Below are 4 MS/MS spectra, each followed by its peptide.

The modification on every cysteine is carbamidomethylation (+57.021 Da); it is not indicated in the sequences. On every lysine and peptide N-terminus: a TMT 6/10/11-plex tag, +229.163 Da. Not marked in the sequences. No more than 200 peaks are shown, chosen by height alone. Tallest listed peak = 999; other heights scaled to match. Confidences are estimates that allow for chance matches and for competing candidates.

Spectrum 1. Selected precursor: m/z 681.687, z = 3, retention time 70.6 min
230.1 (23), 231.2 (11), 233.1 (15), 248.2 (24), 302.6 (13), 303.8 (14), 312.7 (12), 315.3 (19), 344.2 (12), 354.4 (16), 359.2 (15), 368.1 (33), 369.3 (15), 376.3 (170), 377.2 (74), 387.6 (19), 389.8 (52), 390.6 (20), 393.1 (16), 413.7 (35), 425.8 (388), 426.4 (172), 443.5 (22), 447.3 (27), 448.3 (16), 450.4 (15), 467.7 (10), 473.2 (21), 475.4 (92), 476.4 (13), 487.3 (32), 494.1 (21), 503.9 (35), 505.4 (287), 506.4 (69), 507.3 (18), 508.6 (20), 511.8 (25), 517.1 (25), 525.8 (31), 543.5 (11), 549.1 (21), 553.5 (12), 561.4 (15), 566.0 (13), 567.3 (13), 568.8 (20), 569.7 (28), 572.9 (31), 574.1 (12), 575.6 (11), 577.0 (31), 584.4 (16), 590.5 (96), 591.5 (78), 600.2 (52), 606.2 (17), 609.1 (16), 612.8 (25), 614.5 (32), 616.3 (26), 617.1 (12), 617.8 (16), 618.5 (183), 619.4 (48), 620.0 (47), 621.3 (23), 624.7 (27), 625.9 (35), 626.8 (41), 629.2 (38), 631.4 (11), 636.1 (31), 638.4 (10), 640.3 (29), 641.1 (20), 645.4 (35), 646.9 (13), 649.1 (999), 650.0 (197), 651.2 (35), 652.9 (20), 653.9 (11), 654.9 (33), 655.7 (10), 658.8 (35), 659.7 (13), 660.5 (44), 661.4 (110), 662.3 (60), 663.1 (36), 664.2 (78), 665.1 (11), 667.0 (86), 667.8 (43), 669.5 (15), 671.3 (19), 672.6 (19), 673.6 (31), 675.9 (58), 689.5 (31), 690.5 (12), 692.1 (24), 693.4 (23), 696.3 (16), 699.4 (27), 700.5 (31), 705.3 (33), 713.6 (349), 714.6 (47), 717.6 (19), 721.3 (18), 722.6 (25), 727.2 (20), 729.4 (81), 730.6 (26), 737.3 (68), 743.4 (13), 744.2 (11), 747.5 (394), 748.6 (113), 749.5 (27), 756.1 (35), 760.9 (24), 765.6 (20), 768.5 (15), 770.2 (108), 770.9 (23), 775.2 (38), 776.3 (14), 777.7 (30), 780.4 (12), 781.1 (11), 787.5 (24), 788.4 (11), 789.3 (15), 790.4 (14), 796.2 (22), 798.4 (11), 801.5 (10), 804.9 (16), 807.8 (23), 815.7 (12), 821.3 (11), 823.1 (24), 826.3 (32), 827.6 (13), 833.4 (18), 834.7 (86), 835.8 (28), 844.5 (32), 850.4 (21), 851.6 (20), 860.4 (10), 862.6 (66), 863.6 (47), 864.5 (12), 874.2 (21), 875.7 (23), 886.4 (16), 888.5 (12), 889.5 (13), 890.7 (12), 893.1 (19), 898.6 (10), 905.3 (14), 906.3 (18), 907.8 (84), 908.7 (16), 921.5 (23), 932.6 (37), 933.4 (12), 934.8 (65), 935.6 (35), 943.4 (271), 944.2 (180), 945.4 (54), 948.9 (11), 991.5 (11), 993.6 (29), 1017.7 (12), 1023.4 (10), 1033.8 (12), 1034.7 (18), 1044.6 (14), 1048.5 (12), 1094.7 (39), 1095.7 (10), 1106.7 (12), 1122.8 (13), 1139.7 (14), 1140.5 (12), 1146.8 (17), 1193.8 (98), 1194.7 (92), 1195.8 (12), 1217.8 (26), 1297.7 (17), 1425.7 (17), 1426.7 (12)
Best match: YGREDVTMDEIEK
Probability correct: 99%
Formula: C82[13C]8H145N19[15N]2O30S
Annotated peaks: 376.3 is y1, 425.8 is b5^2, 475.4 is b6^2, 505.4 is y2, 506.4 is y2 13C, 525.8 is b7^2, 618.5 is y3, 619.4 is y3 13C, 649.1 is b9^2, 654.9 is y9^2, 713.6 is b10^2, 729.4 is y4-H2O, 730.6 is y4-H2O 13C, 747.5 is y4, 748.6 is y4 13C, 770.2 is b11^2, 834.7 is b12^2, 844.5 is y5-H2O, 850.4 is b5, 862.6 is y5, 993.6 is y6, 1094.7 is y7, 1095.7 is y7 13C, 1193.8 is y8, 1194.7 is y8 13C

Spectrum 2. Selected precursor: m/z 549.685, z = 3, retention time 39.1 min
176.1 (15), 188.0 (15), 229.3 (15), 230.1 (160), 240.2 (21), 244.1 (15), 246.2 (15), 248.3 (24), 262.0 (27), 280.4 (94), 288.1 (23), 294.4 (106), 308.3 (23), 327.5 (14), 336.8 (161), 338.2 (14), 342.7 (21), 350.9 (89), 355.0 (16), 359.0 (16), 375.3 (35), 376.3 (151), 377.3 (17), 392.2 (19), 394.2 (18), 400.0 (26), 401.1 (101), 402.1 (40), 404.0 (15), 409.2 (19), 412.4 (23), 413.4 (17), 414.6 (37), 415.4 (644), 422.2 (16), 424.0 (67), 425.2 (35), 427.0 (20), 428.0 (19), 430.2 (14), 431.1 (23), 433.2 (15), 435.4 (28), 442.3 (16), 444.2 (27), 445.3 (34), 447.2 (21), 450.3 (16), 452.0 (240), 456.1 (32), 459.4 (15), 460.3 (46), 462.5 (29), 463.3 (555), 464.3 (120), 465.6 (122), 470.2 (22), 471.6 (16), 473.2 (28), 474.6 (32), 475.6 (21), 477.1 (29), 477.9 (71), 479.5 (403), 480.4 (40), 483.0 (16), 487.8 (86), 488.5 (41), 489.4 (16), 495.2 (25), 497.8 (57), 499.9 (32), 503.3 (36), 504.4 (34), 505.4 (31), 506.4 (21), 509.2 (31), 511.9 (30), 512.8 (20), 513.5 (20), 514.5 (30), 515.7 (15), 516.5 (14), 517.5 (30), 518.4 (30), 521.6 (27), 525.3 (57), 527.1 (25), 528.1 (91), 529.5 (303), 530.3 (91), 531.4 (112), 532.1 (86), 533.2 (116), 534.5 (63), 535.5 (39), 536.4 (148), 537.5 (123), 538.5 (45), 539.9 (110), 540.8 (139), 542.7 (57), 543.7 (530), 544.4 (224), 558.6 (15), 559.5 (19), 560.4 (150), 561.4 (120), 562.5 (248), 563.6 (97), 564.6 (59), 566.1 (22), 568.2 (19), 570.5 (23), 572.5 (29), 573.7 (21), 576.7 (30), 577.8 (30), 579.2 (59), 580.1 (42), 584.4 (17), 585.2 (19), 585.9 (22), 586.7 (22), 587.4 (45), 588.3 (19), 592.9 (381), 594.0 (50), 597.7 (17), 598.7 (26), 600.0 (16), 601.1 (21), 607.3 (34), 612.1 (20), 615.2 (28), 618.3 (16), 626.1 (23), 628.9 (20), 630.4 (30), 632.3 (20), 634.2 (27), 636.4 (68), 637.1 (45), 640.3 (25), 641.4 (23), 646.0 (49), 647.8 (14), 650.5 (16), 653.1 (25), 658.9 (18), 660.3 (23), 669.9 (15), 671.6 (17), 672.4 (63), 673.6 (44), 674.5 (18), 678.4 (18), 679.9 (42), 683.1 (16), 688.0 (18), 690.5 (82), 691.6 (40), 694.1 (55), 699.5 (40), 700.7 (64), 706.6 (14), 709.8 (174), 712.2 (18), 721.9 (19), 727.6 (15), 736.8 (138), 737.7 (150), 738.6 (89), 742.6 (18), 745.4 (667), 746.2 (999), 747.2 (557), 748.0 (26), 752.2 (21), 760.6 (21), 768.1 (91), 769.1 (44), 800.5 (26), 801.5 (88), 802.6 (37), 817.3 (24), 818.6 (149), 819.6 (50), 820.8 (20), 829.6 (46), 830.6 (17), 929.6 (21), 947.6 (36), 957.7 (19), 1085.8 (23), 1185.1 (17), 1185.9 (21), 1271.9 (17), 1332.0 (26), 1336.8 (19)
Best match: KIEQQVSK
Probability correct: 99%
Formula: C65[13C]12H134N15[15N]3O20; From protein: Sphingosine-1-phosphate lyase 1 (Sgpl1, Q8R0X7); Organism: Mus musculus
Annotated peaks: 294.4 is b1^2, 336.8 is y4-H2O^2, 350.9 is b2^2, 376.3 is y1, 377.3 is y1 13C, 415.4 is b3^2, 463.3 is y2, 464.3 is y2 13C, 479.5 is b4^2, 562.5 is y3, 563.6 is y3 13C, 587.4 is b1, 588.3 is b1 13C, 592.9 is b6^2, 690.5 is y4, 691.6 is y4 13C, 700.7 is b2, 801.5 is a3 or y5-NH3, 818.6 is y5, 819.6 is y5 13C, 829.6 is b3, 830.6 is b3 13C, 947.6 is y6, 1085.8 is b5

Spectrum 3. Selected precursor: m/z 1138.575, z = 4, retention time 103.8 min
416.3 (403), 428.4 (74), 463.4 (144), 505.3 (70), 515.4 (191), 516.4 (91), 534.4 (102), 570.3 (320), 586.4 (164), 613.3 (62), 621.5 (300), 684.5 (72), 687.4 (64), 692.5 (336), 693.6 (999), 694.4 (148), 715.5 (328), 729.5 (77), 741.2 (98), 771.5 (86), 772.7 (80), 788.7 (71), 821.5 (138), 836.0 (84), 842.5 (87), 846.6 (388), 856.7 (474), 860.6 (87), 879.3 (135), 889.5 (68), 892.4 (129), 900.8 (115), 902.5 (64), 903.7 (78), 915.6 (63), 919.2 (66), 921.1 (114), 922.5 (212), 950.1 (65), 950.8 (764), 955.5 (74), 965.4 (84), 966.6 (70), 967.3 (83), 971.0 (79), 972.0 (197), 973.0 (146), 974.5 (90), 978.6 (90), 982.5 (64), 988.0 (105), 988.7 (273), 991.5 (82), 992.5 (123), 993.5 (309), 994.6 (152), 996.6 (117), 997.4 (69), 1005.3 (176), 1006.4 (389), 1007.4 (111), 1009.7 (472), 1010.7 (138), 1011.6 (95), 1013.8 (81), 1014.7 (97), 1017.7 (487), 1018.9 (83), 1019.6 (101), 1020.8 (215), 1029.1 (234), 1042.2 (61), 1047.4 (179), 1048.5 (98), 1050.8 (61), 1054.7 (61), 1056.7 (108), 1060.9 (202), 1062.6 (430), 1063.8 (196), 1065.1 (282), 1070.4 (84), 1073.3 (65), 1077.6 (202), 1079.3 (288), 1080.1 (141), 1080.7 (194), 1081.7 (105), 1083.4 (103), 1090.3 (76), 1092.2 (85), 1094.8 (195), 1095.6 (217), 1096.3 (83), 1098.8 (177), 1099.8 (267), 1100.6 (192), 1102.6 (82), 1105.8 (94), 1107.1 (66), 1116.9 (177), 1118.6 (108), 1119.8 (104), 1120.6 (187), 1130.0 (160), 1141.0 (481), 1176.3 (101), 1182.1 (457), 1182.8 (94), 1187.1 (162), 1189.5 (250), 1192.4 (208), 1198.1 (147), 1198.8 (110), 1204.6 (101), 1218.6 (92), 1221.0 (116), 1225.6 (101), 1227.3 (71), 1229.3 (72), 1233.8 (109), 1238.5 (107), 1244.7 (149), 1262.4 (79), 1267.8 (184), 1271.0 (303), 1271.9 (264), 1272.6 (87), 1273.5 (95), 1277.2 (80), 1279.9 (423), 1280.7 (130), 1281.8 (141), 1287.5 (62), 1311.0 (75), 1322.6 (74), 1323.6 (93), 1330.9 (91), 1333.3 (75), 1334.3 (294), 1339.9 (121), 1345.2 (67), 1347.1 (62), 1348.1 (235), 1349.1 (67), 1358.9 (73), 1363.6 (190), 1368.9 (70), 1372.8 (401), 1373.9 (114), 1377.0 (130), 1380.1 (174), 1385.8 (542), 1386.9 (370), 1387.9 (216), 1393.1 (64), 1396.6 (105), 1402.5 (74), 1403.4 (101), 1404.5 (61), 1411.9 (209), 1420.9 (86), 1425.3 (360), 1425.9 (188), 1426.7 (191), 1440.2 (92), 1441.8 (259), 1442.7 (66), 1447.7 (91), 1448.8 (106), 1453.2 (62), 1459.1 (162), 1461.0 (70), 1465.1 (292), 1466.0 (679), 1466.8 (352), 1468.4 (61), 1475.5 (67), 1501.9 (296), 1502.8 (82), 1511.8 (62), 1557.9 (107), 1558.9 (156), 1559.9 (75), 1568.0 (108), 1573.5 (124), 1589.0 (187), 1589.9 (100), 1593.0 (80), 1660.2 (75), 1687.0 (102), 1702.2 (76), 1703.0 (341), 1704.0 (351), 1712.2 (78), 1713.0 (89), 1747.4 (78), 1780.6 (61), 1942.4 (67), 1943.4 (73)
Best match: GEVAEMFSYEESNPKDPAAVTESKEESTEASASK
Probability correct: 99%
Formula: C184[13C]16H316N42[15N]4O71S; From protein: H13 protein (H13, Q861Q5); Organism: Mus musculus
Annotated peaks: 416.3 is b2, 463.4 is y2, 515.4 is b3, 534.4 is y3, 586.4 is b4, 621.5 is y4, 692.5 is y5, 715.5 is b5, 821.5 is y6, 846.6 is b6, 856.7 is y12^2, 922.5 is y7, 950.8 is y21^3, 993.5 is b7, 994.6 is b7 13C, 1009.7 is y8, 1010.7 is y8 13C, 1017.7 is y23^3, 1062.6 is b8-H2O, 1079.3 is b15^2, 1080.7 is b8, 1081.7 is b8 13C, 1092.2 is y17^2, 1141.0 is y18^2, 1221.0 is b18^2, 1267.8 is y10, 1279.9 is y29^3, 1372.8 is b10, 1373.9 is b10 13C, 1377.0 is y20^2, 1420.9 is b22^2, 1425.3 is y21^2, 1501.9 is b11, 1502.8 is b11 13C, 1703.0 is b13, 1704.0 is b13 13C, 1712.2 is y12, 1713.0 is y12 13C

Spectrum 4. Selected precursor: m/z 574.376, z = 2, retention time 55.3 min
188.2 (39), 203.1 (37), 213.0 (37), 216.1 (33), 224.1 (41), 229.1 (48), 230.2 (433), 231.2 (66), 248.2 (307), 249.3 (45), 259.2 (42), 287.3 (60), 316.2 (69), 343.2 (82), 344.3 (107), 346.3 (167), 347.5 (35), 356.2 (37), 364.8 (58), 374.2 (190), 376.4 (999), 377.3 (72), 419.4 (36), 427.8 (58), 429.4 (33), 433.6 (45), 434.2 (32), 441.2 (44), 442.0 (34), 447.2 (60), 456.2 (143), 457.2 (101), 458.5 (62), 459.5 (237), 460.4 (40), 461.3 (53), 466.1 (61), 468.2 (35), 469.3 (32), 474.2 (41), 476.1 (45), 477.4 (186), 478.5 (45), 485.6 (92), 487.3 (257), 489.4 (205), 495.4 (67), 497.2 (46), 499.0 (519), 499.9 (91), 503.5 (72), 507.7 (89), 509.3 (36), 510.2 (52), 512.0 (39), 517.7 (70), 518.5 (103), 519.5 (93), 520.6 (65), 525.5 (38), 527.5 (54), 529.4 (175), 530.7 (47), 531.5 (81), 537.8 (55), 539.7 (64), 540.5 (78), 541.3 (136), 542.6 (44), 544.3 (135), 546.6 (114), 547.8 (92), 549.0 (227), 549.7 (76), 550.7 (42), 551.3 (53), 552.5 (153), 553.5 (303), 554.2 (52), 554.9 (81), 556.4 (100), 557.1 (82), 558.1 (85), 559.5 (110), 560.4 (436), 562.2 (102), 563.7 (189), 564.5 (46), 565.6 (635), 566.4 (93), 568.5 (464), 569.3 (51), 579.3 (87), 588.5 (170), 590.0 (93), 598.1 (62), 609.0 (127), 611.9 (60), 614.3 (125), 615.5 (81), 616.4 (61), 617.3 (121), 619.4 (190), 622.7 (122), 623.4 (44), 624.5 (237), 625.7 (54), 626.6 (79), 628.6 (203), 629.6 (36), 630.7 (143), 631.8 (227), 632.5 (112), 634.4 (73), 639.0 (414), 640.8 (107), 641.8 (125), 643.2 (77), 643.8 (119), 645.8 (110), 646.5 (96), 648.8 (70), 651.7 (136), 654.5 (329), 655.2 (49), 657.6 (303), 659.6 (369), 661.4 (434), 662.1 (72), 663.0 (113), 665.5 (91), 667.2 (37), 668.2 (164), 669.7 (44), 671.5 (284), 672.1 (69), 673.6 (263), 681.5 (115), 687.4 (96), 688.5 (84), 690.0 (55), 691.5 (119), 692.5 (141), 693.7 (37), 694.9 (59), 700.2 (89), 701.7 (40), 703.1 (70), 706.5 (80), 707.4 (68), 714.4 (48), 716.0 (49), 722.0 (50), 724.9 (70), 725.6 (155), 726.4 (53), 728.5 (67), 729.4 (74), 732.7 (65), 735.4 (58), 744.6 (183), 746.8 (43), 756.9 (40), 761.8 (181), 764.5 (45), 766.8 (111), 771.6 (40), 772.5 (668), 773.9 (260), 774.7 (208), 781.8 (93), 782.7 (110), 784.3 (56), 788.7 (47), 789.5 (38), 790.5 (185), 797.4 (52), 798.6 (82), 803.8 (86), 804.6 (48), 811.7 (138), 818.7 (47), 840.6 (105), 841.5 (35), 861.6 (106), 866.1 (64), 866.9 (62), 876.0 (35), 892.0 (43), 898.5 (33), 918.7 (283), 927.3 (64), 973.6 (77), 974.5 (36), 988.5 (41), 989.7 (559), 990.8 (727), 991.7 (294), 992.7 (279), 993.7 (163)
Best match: GSLTAIK
Probability correct: 98%
Formula: C46[13C]8H96N10[15N]2O14; From protein: Mitochondrial import inner membrane translocase subunit Tim17-A (Timm17a, Q9Z0V8); Organism: Mus musculus
Annotated peaks: 259.2 is a1, 287.3 is b1, 346.3 is a2, 374.2 is b2, 376.4 is y1, 377.3 is y1 13C, 487.3 is b3, 489.4 is y2, 560.4 is y3, 565.6 is prec-H2O^2, 588.5 is b4, 661.4 is y4, 772.5 is b6, 861.6 is y6

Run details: Organism of origin: Mus musculus. The sample: strain: RAW 264.7; material: macrophage cells; extract: streptavidin enrichment of probe-crosslinked proteins. The digestion used trypsin. Fragmented using CID. Fragment masses are of low resolution, good to about 0.5 m/z.